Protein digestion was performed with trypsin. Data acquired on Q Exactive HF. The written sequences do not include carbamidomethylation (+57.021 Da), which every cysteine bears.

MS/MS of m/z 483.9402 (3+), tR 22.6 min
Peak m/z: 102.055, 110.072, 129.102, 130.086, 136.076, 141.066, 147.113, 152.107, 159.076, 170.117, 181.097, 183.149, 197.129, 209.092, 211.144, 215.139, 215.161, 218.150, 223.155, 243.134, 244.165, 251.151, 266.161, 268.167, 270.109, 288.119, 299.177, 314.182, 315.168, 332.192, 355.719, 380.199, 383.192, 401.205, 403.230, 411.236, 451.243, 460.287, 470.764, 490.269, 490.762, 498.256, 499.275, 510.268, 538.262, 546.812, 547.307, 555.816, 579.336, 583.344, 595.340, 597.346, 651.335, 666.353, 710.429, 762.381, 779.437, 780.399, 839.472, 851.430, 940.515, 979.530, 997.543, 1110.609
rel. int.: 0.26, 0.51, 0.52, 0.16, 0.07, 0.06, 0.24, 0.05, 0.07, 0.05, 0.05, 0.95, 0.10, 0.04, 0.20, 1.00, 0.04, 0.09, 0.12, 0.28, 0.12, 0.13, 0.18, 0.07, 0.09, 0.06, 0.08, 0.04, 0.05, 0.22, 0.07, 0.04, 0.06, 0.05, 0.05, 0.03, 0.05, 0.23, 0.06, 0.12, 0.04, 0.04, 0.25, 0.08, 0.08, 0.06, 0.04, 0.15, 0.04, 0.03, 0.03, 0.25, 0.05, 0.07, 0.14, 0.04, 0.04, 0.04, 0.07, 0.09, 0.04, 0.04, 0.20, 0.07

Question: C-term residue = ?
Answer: Lysine (K).

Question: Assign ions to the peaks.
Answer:
mz,ion
102.055,immonium E
110.072,immonium H
129.102,y1-18
130.086,y1-17
141.066,GT-18 internal
147.113,y1
159.076,GT internal
183.149,PL-28 internal
211.144,PL internal
215.139,a2
218.150,y2
223.155,LH-28 internal
243.134,b2
251.151,LH internal
266.161,HK internal
268.167,PLG internal
270.109,GTE-18 internal
288.119,GTE internal
299.177,y5^2+
314.182,y3-18
315.168,y3-17
332.192,y3
355.719,y6^2+
401.205,LGTE internal
403.230,y11^3+
411.236,y7-18^2+
451.243,HKNA internal
460.287,y4
470.764,y8^2+
490.269,y9-18^2+
490.762,y9-17^2+
498.256,PLGTE internal
499.275,y9^2+
546.812,y10-18^2+
547.307,y10-17^2+
555.816,y10^2+
595.340,y11-18^2+
597.346,y5
710.429,y6
839.472,y7
940.515,y8
979.530,y9-18
997.543,y9

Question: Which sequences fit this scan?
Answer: LEPLGTELHKNAK
Confidence: 0.99